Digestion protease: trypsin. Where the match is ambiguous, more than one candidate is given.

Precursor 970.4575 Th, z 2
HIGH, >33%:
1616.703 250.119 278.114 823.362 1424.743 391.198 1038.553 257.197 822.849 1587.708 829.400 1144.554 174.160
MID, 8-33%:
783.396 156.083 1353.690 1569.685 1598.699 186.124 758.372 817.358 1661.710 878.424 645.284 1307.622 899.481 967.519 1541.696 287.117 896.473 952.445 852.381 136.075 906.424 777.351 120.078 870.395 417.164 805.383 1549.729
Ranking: {"NYINQYSEVAIQMVMH": "99%"}
Elemental formula: C85H130N22O26S2
Theoretical neutral mass: 1938.8968 Da
Explained intensity: 29%
Observed mass: 1938.900 Da
Residues whose order the peaks leave open: N1-Y2, N4-Q5, S7-V9, Q12-V14, M15-H16
Labelled peaks:
mz,ion
250.119,a2
278.114,b2
391.198,b3
829.400,y7
1144.554,y10
758.372,y6
645.284,y5
1307.622,y11
287.117,y2
136.075,imm. Y
1549.729,y13